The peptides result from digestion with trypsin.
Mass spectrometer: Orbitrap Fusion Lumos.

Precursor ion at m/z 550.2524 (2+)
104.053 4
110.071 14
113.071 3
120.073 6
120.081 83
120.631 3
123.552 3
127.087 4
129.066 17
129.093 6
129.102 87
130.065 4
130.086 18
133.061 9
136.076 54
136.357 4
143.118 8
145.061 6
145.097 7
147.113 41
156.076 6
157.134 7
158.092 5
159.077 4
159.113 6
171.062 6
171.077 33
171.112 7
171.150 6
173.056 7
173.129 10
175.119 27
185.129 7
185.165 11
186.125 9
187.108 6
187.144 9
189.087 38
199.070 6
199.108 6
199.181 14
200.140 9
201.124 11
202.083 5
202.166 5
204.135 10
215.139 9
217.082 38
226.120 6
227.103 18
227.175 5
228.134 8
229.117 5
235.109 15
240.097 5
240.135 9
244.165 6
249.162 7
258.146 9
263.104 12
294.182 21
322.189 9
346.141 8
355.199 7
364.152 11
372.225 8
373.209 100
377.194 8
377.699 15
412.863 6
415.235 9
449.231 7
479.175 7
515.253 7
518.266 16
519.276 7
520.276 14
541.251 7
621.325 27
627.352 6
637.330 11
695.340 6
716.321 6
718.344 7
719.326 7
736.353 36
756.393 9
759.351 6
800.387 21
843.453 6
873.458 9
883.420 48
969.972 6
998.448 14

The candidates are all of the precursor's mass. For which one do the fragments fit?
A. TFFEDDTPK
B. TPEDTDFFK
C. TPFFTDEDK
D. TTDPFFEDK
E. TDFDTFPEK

E. Matched fragment ions of the b and y series: 3 for A, 4 for B, 3 for C, 2 for D and 10 for E.

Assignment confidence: 99%
Matched peaks: Imm-F = 120.08, y1-H2O = 129.10, y1-NH3 = 130.09, y1 = 147.11, a2 = 189.09, b2-H2O = 199.07, internal PE-CO = 199.11, b2 = 217.08, internal PE = 227.10, internal DF-CO = 235.11, y2-H2O = 258.15, internal DF = 263.10, b3-H2O = 346.14, y3-H2O = 355.20, b3 = 364.15, y3 = 373.21, b4 = 479.18, y4 = 520.28, precursor-H2O++ = 541.25, y5 = 621.33, y6-H2O = 718.34, y6-NH3 = 719.33, y6 = 736.35, y7 = 883.42, y8 = 998.45